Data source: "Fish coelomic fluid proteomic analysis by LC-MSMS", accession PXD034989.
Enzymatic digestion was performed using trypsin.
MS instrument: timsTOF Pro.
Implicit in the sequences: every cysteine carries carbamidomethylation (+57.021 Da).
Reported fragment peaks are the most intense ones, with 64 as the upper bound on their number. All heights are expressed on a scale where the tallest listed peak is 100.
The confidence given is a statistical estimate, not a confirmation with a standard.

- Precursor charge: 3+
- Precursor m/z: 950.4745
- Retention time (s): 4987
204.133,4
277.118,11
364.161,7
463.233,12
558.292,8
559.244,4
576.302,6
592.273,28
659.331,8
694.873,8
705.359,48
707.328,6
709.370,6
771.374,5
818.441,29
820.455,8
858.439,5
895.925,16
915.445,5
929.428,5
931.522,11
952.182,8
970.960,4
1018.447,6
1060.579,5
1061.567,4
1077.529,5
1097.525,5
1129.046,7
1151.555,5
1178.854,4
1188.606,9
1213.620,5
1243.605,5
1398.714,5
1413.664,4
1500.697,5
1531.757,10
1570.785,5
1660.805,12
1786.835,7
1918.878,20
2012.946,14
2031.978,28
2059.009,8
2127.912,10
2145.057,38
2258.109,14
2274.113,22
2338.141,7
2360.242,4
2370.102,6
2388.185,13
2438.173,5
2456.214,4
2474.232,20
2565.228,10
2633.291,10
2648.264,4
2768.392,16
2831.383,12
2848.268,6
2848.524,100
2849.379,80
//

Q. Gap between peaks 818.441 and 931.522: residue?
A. It works out to 113.081, which fits leucine or isoleucine (L/I) (residue mass 113.084).

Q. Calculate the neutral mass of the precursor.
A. (m/z − 1.00728) × 3 = 2848.402 Da.

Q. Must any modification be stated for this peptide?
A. No.

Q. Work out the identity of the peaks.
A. 204.13 -> y2, 277.12 -> b2, 364.16 -> y3, 463.23 -> y4, 558.29 -> b5-H2O, 576.30 -> b5, 592.27 -> y5, 659.33 -> b12++, 705.36 -> y6, 818.44 -> y7, 858.44 -> y23+++, 931.52 -> y8, 1060.58 -> y9, 1129.05 -> y20-NH3++, 1213.62 -> b11-NH3, 1398.71 -> b13-H2O, 1531.76 -> b14, 1660.81 -> b15, 1918.88 -> b17, 2031.98 -> b18, 2059.01 -> y18, 2145.06 -> b19, 2258.11 -> b20, 2274.11 -> y20, 2456.21 -> y22-H2O, 2474.23 -> y22

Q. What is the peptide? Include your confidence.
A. {"FEVTVQSPDKVSVDEEELIIEVCGK": "99%"}